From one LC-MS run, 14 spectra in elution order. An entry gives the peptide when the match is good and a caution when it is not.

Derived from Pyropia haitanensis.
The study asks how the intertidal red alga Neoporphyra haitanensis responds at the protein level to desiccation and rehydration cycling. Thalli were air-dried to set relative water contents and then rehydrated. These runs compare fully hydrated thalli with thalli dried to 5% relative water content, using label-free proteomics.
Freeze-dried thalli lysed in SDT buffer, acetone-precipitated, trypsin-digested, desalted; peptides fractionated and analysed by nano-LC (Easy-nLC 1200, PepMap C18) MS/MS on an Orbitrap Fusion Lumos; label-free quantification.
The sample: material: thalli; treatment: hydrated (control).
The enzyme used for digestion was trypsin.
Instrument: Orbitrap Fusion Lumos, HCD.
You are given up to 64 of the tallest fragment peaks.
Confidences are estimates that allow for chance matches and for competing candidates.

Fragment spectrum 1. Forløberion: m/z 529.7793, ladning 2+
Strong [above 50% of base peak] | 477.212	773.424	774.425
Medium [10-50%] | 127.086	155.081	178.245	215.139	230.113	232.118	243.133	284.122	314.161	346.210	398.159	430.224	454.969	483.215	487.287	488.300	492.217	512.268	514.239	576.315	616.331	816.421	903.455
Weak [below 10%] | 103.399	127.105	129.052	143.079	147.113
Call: LEAEAAQAAGK 75%
Matched peaks: 147.113 y_1, 215.139 a_2, 243.133 b_2, 346.210 y_4, 616.331 y_7, 816.421 y_9

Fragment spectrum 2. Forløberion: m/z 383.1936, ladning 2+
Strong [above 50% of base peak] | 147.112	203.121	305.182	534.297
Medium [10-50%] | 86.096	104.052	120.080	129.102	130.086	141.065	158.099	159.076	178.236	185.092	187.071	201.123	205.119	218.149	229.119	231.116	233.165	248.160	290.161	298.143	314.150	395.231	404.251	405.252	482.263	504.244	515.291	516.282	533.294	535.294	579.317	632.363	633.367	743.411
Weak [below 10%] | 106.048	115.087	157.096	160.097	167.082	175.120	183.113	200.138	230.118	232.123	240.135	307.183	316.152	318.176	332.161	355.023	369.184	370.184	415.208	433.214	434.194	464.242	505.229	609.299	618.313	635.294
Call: ADPSFTK 80%
Matched peaks: 120.080 imm(F), 129.102 y_1-H2O, 130.086 y_1-NH3, 147.112 y_1, 159.076 a_2, 187.071 b_2, 248.160 y_2, 290.161 y_5++, 314.150 internal PSF-H2O, 332.161 internal PSF, 395.231 y_3, 464.242 y_4-H2O, 482.263 y_4, 579.317 y_5
Further peaks fit a co-eluting peptide: MVEVSAK, 2+, precursor 382.21. Ions: 218.149 y_2, 231.116 b_2, 305.182 y_3, 404.251 y_4, 533.294 y_5, 632.363 y_6

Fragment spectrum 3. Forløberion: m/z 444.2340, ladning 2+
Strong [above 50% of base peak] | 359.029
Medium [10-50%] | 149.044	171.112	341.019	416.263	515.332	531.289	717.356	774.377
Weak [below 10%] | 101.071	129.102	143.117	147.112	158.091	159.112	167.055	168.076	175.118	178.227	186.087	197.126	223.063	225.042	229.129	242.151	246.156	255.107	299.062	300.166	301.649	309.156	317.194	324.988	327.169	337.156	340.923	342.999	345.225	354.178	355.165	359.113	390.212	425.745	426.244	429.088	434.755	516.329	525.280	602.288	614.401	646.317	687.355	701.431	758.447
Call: AVADDVAAR 60% / LGGEDVAAR 30%
Matched peaks for the first candidate: 143.117 a_2, 158.091 y_1-NH3, 171.112 b_2, 175.118 y_1, 229.129 y_2-NH3, 242.151 b_3, 246.156 y_2, 300.166 y_3-NH3, 317.194 y_3, 416.263 y_4, 531.289 y_5, 646.317 y_6, 717.356 y_7

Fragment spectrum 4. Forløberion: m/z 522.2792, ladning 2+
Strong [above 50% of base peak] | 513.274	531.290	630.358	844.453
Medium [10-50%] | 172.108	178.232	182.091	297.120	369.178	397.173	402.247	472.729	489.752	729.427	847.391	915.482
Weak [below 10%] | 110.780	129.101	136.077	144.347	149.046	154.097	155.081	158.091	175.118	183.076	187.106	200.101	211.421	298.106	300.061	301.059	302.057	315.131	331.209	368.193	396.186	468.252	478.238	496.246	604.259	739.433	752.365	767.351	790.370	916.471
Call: AGADVGVEVAR 85% / AGADVVGEVAR 5%
Calculated monoisotopic mass: 1042.5407 Da
Precursor error: +3.0 ppm
From protein: Uncharacterized protein (I4F81_011347, A0ACC3CG13)
Location: 20-30
Matched peaks for the first candidate: 158.091 y_1-NH3, 172.108 a_3, 175.118 y_1, 182.091 b_3-H2O, 200.101 b_3, 297.120 b_4-H2O, 315.131 b_4, 396.186 b_5-H2O, 478.238 y_10-NH3++, 513.274 p-H2O++, 630.358 y_6, 729.427 y_7, 844.453 y_8, 915.482 y_9

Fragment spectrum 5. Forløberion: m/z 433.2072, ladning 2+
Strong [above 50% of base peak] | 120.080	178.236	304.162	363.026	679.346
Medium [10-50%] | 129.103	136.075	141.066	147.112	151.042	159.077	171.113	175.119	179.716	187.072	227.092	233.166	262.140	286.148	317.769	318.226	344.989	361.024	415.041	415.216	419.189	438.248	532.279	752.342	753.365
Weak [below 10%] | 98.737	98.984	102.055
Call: GEFIDER 90%
Calculated monoisotopic mass: 864.3977 Da
Precursor error: +2.4 ppm
From protein: Uncharacterized protein (I4F81_012620, A0ACC3CJ77)
Location: 200-206
Matched peaks: 102.055 imm(E), 120.080 imm(F), 159.077 a_2, 175.119 y_1, 187.072 b_2, 286.148 y_2-H2O, 304.162 y_2, 419.189 y_3, 532.279 y_4, 679.346 y_5

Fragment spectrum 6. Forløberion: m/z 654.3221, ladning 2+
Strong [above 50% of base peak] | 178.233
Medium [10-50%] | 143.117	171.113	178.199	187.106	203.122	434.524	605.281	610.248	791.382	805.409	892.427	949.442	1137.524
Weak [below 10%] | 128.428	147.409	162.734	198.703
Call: GLSTGSSLVEDDK 90%
Calculated monoisotopic mass: 1306.6252 Da
Precursor error: +3.4 ppm
Matched peaks: 143.117 a_2, 171.113 b_2, 605.281 y_5, 805.409 y_7, 892.427 y_8, 949.442 y_9, 1137.524 y_11

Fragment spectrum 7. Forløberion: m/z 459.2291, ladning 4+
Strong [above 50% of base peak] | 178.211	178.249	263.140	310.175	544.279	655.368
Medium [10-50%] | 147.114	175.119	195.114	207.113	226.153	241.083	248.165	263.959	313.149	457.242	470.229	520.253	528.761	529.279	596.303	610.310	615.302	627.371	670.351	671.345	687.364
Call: KPEDVTKEEYASFYK 99%
Calculated monoisotopic mass: 1832.8832 Da
Precursor error: +2.2 ppm
From protein: Heat shock protein 90-2 (W0IAD1)
Location: 326-340
Matched peaks: 147.114 y_1, 226.153 b_2, 310.175 y_2, 457.242 y_3, 470.229 b_4, 520.253 b_9-NH3++, 528.761 b_9++, 544.279 y_4, 615.302 y_5, 670.351 b_6

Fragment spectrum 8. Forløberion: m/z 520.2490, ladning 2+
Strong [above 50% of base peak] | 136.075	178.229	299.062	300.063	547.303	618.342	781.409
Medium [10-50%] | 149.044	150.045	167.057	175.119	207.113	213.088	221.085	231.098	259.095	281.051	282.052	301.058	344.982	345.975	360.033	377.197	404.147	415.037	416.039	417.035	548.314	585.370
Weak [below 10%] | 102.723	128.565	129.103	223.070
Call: EEYAGLMAR 90%
Calculated monoisotopic mass: 1038.4804 Da
Precursor error: +2.9 ppm
From protein: Uncharacterized protein (I4F81_011886, A0ACC3CHN7)
Location: 45-53
Matched peaks: 136.075 imm(Y), 175.119 y_1, 231.098 a_2, 259.095 b_2, 377.197 y_3, 404.147 b_3-H2O, 547.303 y_5, 618.342 y_6, 781.409 y_7

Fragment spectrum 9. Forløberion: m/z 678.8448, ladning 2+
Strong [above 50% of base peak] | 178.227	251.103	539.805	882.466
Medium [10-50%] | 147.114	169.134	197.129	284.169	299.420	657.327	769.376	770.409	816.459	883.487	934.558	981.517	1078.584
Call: DYPVLLQEDHK 95%
Calculated monoisotopic mass: 1355.6721 Da
Precursor error: +2.1 ppm
Matched peaks: 147.114 y_1, 169.134 internal PV-CO, 197.129 internal PV, 251.103 a_2, 284.169 y_2, 539.805 y_9++, 769.376 y_6, 882.466 y_7, 981.517 y_8, 1078.584 y_9

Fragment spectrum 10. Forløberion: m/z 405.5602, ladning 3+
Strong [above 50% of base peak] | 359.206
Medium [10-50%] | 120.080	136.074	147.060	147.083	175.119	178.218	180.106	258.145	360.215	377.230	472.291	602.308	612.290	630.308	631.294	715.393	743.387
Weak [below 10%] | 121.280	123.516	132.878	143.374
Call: REWASLLPSR 80%
Matched peaks: 175.119 y_1, 180.106 y_3++, 359.206 y_3, 472.291 y_4, 602.308 a_5, 612.290 b_5-H2O, 630.308 b_5, 715.393 a_6, 743.387 b_6

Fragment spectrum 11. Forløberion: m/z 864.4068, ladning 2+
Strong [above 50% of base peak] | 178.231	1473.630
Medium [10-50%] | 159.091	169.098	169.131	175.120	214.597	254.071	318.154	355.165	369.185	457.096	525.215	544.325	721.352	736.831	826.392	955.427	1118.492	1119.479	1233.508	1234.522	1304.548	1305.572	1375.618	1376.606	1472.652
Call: AALPAADYEFFENGGR 99%
Calculated monoisotopic mass: 1726.7951 Da
Precursor error: +2.3 ppm
Matched peaks: 175.120 y_1, 355.165 internal PAAD, 736.831 y_13++, 826.392 y_7, 955.427 y_8, 1118.492 y_9, 1233.508 y_10, 1304.548 y_11, 1375.618 y_12, 1472.652 y_13

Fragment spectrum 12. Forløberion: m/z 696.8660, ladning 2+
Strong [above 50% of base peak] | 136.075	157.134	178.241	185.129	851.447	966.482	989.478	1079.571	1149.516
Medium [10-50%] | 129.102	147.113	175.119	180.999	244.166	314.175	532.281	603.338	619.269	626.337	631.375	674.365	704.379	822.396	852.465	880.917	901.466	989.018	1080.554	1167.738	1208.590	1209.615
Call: ALEIDFTAPYPR 95%
Calculated monoisotopic mass: 1391.7085 Da
Precursor error: +6.4 ppm
From protein: Uncharacterized protein (I4F81_006575, A0ACC3C242)
Location: 431-442
Matched peaks: 136.075 imm(Y), 157.134 a_2, 175.119 y_1, 185.129 b_2, 314.175 b_3, 532.281 y_4, 603.338 y_5, 704.379 y_6, 851.447 y_7, 966.482 y_8, 1079.571 y_9, 1208.590 y_10

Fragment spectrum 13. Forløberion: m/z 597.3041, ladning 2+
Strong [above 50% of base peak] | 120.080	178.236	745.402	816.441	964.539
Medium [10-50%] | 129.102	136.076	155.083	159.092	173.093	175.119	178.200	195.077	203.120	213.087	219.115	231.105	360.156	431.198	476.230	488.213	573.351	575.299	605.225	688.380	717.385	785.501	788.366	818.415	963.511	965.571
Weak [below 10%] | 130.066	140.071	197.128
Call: ETFAGLVWDR 99%
Calculated monoisotopic mass: 1192.5877 Da
Precursor error: +5.0 ppm
From protein: Uncharacterized protein (I4F81_000155, A0ACC3BJ40)
Location: 116-125
Matched peaks: 120.080 imm(F), 159.092 imm(W), 175.119 y_1, 213.087 b_2-H2O, 219.115 internal FA, 360.156 b_3-H2O, 431.198 b_4-H2O, 476.230 y_3, 488.213 b_5-H2O, 575.299 y_4, 688.380 y_5, 745.402 y_6, 816.441 y_7, 963.511 y_8

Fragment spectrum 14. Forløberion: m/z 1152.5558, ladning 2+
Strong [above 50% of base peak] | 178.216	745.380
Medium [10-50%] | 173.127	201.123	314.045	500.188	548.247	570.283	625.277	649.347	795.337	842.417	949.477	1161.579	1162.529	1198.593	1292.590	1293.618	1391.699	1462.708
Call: unassigned